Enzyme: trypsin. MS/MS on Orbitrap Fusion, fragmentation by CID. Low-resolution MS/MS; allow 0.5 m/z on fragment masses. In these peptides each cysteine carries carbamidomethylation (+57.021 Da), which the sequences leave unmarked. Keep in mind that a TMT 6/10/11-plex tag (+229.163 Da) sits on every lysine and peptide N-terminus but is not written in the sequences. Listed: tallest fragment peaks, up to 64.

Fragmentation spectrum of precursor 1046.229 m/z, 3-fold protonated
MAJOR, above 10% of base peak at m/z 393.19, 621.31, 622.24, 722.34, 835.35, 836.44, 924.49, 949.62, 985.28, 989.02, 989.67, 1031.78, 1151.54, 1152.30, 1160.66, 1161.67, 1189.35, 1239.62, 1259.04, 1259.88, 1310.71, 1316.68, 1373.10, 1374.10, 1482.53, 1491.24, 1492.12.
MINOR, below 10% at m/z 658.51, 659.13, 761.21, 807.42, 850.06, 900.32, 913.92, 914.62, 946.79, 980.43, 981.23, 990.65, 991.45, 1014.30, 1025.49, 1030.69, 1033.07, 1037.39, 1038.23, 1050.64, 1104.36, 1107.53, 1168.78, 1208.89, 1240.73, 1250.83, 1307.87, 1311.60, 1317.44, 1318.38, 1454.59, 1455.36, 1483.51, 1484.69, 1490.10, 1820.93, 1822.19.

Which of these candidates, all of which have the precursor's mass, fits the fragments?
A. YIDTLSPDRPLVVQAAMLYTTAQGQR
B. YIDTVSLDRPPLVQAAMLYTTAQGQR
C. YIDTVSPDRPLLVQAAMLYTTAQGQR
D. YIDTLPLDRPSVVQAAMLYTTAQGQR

Answer: D

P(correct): 0.99
Peaks accounted for: 1259.04 y23++, 989.02 y18++, 621.31 b3, 1160.66 b8, 1316.68 b9, 985.28 b16++, 835.35 b5, 1373.10 y25++, 1239.62 y11, 1161.67 b8 isotope, 1151.54 y21++ or y10-NH3, 622.24 b3 isotope, 949.62 b15++, 836.44 b5 isotope, 1310.71 y12, 722.34 b4, 393.19 b1, 924.49 y8, 1820.93 y17, 1240.73 y11 isotope, 913.92 b14++, 807.42 a5, 1311.60 y12 isotope, 850.06 b13++, 1050.64 b17++